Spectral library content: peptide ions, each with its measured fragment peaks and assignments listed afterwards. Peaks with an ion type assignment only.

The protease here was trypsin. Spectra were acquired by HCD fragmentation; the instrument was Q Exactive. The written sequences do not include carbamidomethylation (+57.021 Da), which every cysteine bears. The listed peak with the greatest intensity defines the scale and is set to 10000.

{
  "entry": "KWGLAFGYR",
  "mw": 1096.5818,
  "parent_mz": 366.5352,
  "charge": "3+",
  "data": {"84.081": [3188, "K-NH3 immonium"],"86.097": [2368, "L/I immonium"],"120.081": [10000, "F immonium"],"136.076": [588, "Y immonium"],"143.118": [1075, "internal GL-CO"],"158.092": [468, "b(2)++"],"159.092": [1553, "W immonium"],"171.113": [768, "internal GL"],"175.119": [1991, "y(1)"],"193.097": [566, "internal GY-CO"],"205.097": [191, "internal FG"],"216.113": [492, "internal WG-CO"],"221.092": [191, "internal GY"],"244.108": [1448, "internal WG"],"271.640": [956, "y(4)++"],"321.155": [307, "y(2)-NH3"],"338.183": [891, "y(2)"],"357.191": [717, "internal WGL"],"372.203": [402, "b(3)"],"378.176": [322, "y(3)-NH3"],"395.204": [6880, "y(3)"],"428.229": [435, "internal WGLA"],"457.294": [403, "a(4)"],"485.287": [1718, "b(4)"],"525.247": [187, "y(4)-NH3"],"528.330": [867, "a(5)"],"538.314": [178, "b(5)-H2O"],"542.272": [2817, "y(4)"],"556.325": [1506, "b(5)"],"613.307": [374, "y(5)"]}
}
Probability: 0.99

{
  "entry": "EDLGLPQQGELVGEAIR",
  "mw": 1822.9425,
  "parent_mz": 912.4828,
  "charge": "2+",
  "data": {"143.118": [461, "internal LG-CO"],"171.113": [486, "internal LG"],"175.119": [1188, "y(1)"],"185.129": [491, "internal AI"],"215.139": [797, "internal EL-CO"],"226.119": [1360, "internal PQ"],"243.132": [571, "internal EL"],"245.077": [587, "b(2)"],"286.139": [509, "internal DLG"],"288.204": [403, "y(2)"],"340.150": [894, "b(3)-H2O"],"354.177": [836, "internal PQQ"],"358.162": [564, "b(3)"],"359.240": [540, "y(3)"],"397.172": [1459, "b(4)-H2O"],"415.183": [2347, "b(4)"],"500.273": [1993, "a(5)"],"510.260": [420, "b(5)-H2O"],"528.268": [1517, "b(5)"],"540.242": [413, "internal PQQGE"],"545.305": [1655, "y(5)"],"640.339": [906, "y(12)-NH3++"],"644.376": [630, "y(6)"],"648.850": [7471, "y(12)++"],"705.398": [573, "y(13)++"],"757.459": [677, "y(7)"],"943.523": [1827, "y(9)"],"1054.553": [441, "y(10)-NH3"],"1071.584": [1494, "y(10)"],"1199.644": [475, "y(11)"],"1279.664": [410, "b(12)"],"1296.693": [10000, "y(12)"]}
}
Probability: 0.99

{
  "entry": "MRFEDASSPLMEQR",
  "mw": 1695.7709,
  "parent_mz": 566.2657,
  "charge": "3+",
  "data": {"120.081": [4189, "F immonium"],"175.119": [3290, "y(1)"],"303.177": [3121, "y(2)"],"387.202": [8530, "y(6)++"],"432.220": [3116, "y(3)"],"563.261": [9422, "y(4)"],"676.345": [5781, "y(5)"],"679.285": [4052, "b(5)"],"750.323": [3631, "b(6)"],"773.397": [10000, "y(6)"],"819.338": [3003, "b(7)-H2O"],"837.352": [2717, "b(7)"],"860.433": [1579, "y(7)"],"896.389": [2453, "a(8)"],"906.373": [2812, "b(8)-H2O"],"924.386": [4917, "b(8)"]}
}
Probability: 0.99

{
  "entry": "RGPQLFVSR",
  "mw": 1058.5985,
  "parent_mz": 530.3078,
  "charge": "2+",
  "data": {"86.097": [1314, "L/I immonium"],"101.071": [351, "Q immonium"],"112.088": [853, "R-NH3 immonium"],"120.081": [1013, "F immonium"],"157.108": [1559, "y(1)-H2O"],"158.092": [1042, "y(1)-NH3"],"175.119": [4099, "y(1)"],"197.104": [352, "b(2)-NH3"],"214.133": [152, "b(2)"],"245.125": [1446, "y(2)-NH3"],"262.151": [175, "y(2)"],"344.195": [248, "y(3)-NH3"],"350.200": [194, "b(6)++"],"423.746": [213, "y(7)++"],"439.242": [248, "b(4)"],"508.292": [322, "y(4)"],"521.301": [2128, "prec-H2O++"],"521.795": [10000, "prec-NH3++"],"552.323": [669, "b(5)"],"671.402": [212, "a(6)"],"699.391": [985, "b(6)"],"770.461": [198, "a(7)"],"798.464": [1665, "b(7)"],"846.483": [714, "y(7)"],"857.495": [249, "a(8)"],"885.489": [1251, "b(8)"],"903.502": [2047, "y(8)"]}
}
Probability: 0.99

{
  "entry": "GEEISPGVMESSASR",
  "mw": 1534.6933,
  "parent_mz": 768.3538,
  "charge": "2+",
  "data": {"155.082": [439, "internal PG"],"159.077": [923, "a(2)"],"173.128": [1080, "internal IS-CO"],"175.119": [1156, "y(1)"],"187.071": [3721, "b(2)"],"201.123": [1313, "internal IS"],"254.150": [383, "internal PGV"],"312.154": [750, "internal EIS-H2O"],"316.115": [4148, "b(3)"],"330.165": [462, "internal EIS"],"401.204": [859, "a(4)"],"429.195": [443, "b(4)"],"488.234": [823, "a(5)"],"498.222": [417, "b(5)-H2O"],"507.254": [645, "y(5)"],"510.743": [3372, "y(10)++"],"516.230": [1448, "b(5)"],"554.258": [1221, "y(11)++"],"636.294": [764, "y(6)"],"759.354": [784, "prec-H2O++"],"866.401": [465, "y(8)"],"923.420": [852, "y(9)"],"1020.479": [10000, "y(10)"],"1107.510": [4907, "y(11)"],"1220.584": [596, "y(12)"]}
}
Probability: 0.99